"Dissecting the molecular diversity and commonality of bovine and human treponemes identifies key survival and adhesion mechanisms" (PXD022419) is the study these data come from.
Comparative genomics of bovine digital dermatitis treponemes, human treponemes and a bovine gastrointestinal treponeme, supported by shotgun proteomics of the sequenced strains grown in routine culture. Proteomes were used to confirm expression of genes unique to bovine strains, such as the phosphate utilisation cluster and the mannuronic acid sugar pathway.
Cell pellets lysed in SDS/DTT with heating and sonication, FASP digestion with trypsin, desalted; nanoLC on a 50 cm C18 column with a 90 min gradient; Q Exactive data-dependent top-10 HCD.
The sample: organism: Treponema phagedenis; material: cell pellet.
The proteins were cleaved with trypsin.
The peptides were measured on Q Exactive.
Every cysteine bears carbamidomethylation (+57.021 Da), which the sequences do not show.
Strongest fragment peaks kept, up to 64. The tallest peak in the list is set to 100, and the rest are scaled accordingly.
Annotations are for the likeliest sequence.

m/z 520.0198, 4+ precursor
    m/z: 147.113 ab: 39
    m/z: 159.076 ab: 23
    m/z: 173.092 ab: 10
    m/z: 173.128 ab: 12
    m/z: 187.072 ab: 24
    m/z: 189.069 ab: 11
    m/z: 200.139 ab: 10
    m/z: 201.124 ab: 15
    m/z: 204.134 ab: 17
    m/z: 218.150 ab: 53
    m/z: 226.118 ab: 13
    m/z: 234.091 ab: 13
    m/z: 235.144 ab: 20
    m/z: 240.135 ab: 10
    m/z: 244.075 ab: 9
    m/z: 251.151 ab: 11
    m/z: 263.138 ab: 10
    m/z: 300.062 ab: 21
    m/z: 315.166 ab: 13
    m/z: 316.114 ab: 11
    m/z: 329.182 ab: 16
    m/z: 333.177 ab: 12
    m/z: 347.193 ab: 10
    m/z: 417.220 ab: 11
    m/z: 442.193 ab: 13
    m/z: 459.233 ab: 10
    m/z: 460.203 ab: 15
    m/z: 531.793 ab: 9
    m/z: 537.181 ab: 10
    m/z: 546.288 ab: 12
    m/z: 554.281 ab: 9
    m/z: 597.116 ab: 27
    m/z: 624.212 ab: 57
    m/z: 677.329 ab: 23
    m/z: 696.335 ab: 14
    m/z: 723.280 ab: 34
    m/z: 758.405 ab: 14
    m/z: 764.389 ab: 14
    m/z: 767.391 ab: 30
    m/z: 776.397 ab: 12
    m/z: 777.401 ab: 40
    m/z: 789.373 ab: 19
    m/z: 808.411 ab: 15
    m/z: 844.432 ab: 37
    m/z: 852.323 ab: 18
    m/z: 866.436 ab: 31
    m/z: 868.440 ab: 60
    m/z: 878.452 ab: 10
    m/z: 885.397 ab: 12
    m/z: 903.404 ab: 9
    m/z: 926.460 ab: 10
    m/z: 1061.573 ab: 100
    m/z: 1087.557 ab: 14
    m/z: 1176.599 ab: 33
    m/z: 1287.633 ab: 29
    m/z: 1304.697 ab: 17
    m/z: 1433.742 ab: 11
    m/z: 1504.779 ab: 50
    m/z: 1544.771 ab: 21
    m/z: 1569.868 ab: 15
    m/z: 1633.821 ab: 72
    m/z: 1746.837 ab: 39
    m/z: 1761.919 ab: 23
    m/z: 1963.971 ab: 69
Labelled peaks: 147.11: y1, 173.13: a2, 200.14: y2-H2O, 201.12: b2, 218.15: y2, 315.17: int NTV, 329.18: y3-H2O, 347.19: y3, 460.20: int SDKE, 758.41: y7, 808.41: y14-H2O 2+, 1061.57: y9, 1176.60: y10, 1304.70: y11, 1433.74: y12, 1504.78: y13, 1633.82: y14, 1761.92: y15, 1963.97: y17
ID: ISDKEAEKDFRPNTVEAK, 99%
Modifications: none
Backbone bonds with an ion: 13 of 17
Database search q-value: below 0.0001
Neutral mass: 2076.050 Da
Further peaks fit a co-eluting peptide: CTVMNVEGK, 2+, precursor 519.24. Ions: 204.13: y2, 333.18: y3, 546.29: y5, 677.33: y6, 776.40: y7